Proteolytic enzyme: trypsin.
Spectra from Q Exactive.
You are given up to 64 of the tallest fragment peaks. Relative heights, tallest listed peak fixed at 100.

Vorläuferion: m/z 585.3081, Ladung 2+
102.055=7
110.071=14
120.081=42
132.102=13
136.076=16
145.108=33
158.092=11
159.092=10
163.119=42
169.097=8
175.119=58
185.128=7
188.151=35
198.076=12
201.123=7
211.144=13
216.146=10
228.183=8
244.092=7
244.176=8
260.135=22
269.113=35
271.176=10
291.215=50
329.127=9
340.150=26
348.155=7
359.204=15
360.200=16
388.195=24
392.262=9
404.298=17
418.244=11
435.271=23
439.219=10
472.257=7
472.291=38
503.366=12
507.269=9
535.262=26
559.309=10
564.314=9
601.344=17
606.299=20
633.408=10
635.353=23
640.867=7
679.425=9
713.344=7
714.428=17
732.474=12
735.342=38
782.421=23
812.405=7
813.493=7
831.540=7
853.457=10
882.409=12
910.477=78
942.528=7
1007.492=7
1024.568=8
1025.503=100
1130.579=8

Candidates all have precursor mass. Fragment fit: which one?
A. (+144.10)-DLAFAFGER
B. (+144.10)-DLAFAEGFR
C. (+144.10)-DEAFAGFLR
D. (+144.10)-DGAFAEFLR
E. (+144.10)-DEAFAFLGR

D, sequence (+144.10)-DGAFAEFLR. Count of matched b and y ions: 3 for A, 3 for B, 6 for C, 13 for D and 3 for E.

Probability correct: 0.99
Fragment assignments: 175.119: y1, 435.271: y3, 564.314: y4, 635.353: y5, 782.421: y6, 853.457: y7, 910.477: y8, 260.135: b1, 388.195: b3, 535.262: b4, 606.299: b5, 735.342: b6, 882.409: b7, 158.092: y1-NH3, 271.176: y2-NH3, 418.244: y3-NH3, 360.200: a3, 507.269: a4, 348.155: int(FAE), 102.055: Imm-E, 120.081: Imm-F, 145.108: whole tag